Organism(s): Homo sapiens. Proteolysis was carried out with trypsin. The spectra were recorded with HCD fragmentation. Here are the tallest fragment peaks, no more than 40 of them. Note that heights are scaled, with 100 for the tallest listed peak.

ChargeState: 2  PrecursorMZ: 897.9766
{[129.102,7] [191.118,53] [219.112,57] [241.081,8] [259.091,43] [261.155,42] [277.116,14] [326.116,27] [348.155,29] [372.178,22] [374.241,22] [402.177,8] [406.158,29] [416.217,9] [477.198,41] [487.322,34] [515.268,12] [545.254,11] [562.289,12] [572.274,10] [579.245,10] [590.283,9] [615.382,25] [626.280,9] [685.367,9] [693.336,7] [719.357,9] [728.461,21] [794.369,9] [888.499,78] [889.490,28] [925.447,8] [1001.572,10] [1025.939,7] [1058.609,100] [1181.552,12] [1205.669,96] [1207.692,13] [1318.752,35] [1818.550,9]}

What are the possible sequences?
AFEELFGIC[Carbamidomethyl]IQLLNK 0.99

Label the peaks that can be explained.
* 129.102 = y1-H2O
* 191.118 = a2
* 219.112 = b2
* 241.081 = internal EE-H2O
* 259.091 = internal EE
* 261.155 = y2
* 277.116 = internal FE
* 348.155 = b3
* 372.178 = internal EEL
* 374.241 = y3
* 402.177 = internal C[Carbamidomethyl]IQ
* 406.158 = internal FEE
* 477.198 = b4
* 487.322 = y4
* 515.268 = internal IC[Carbamidomethyl]IQ
* 562.289 = a5
* 572.274 = b5-H2O
* 590.283 = b5
* 615.382 = y5
* 728.461 = y6
* 794.369 = b7
* 888.499 = y7
* 1001.572 = y8
* 1058.609 = y9
* 1205.669 = y10
* 1318.752 = y11

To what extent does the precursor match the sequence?
Expected m/z 897.9766; deviation 0.0 ppm.